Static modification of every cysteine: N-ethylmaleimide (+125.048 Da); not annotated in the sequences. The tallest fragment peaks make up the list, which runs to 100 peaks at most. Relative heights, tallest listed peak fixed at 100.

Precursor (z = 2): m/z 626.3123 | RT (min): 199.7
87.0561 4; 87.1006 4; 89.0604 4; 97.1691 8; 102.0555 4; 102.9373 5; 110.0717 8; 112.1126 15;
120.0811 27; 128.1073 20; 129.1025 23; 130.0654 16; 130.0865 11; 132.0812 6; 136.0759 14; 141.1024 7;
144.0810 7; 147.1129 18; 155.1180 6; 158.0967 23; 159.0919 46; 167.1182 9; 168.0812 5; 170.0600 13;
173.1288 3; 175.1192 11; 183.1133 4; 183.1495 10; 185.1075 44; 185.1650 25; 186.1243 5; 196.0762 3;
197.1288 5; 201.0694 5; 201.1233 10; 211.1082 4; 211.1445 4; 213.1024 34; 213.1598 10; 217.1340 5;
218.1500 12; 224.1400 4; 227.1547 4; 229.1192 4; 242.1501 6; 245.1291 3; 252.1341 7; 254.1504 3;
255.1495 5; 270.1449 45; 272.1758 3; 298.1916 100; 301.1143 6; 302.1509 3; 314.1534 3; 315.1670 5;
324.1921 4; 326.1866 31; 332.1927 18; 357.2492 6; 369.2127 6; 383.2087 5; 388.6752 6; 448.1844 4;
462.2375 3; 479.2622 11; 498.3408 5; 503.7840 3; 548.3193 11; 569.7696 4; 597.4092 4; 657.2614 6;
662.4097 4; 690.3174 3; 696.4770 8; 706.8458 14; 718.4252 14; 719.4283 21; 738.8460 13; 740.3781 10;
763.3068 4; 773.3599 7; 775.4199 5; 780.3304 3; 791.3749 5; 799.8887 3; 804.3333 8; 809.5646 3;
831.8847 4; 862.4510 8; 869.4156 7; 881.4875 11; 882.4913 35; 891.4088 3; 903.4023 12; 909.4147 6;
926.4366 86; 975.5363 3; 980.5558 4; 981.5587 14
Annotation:
147.11: y1 +K
218.15: y2 +A
332.19: y3 +N
479.26: y4 +F
740.38: y6 +NF
869.42: y7 +E
926.44: y8 +G
326.19: b2 +(+26)-LW
383.21: b3 +G
773.36: b6 +ENF
129.10: y1-H2O
130.09: y1-NH3
201.12: y2-NH3
315.17: y3-NH3
462.24: y4-NH3
909.41: y8-NH3
903.40: b7-NH3
112.11: a1
298.19: a2
301.11: int. GEN
448.18: int. GENF
87.06: N immonium
102.06: E immonium
120.08: F immonium
159.09: W immonium
Best candidate: (+26)-LWGENFFNAK, probability 70% / something else, probability 30%
Precursor neutral mass: 1250.610 Da

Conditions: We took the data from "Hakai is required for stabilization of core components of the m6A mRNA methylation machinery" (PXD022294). The sample originates from Drosophila melanogaster. Sample conditions: strain: S2R+; material: cells; genotype: control knockdown (lacZ dsRNA). The peptides come from proteins digested with trypsin. Instrument = Q Exactive Plus; fragmentation = HCD.